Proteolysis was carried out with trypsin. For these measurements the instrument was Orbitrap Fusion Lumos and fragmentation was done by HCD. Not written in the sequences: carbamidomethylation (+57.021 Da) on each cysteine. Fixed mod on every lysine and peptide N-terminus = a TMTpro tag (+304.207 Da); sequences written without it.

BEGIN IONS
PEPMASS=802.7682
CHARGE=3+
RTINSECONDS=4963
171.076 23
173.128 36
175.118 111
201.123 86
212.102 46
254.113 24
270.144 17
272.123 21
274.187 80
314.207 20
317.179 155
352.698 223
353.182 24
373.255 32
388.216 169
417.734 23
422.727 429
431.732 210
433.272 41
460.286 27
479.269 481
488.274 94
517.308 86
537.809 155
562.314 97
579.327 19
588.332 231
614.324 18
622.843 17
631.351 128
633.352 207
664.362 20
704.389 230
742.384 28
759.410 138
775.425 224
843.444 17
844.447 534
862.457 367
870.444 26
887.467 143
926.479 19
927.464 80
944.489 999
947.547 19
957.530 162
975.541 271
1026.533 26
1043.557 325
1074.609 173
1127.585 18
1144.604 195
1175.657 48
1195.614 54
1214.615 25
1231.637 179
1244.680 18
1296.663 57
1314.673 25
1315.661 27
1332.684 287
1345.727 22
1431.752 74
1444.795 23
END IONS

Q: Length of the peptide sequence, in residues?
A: The peptide is 21 residues long.

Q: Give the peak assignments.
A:
173.128: internal SL-CO
175.118: y1
201.123: internal SL
254.113: internal EAA-H2O
272.123: internal EAA
274.187: y2
314.207: internal LVT
373.255: y3
433.272: b1
460.286: y4
517.308: y5
562.314: b2
614.324: y6-NH3
631.351: y6
633.352: b3
704.389: b4
742.384: y7-NH3
759.410: y7
775.425: b5
843.444: y17-NH3^2
844.447: b6-H2O
862.457: b6
870.444: y8-NH3
887.467: y8
926.479: y9-H2O
927.464: y9-NH3
944.489: y9
947.547: a7
957.530: b7-H2O
975.541: b7
1026.533: y10-NH3
1043.557: y10
1074.609: b8
1127.585: y11-NH3
1144.604: y11
1175.657: b9
1214.615: y12-NH3
1231.637: y12
1244.680: b10-H2O
1314.673: y13-H2O
1315.661: y13-NH3
1332.684: y13
1345.727: b11-H2O
1431.752: y14
1444.795: b12-H2O

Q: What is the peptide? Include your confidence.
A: QEAAASLVTSTVGQQNGSVVR (confidence 99%)

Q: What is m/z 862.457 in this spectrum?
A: The m/z 862.457 peak is b6, meaning the first 6 residues (QEAAAS), charge 1+.

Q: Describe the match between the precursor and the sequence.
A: The error is -0.3 ppm, given a calculated m/z of 802.7684.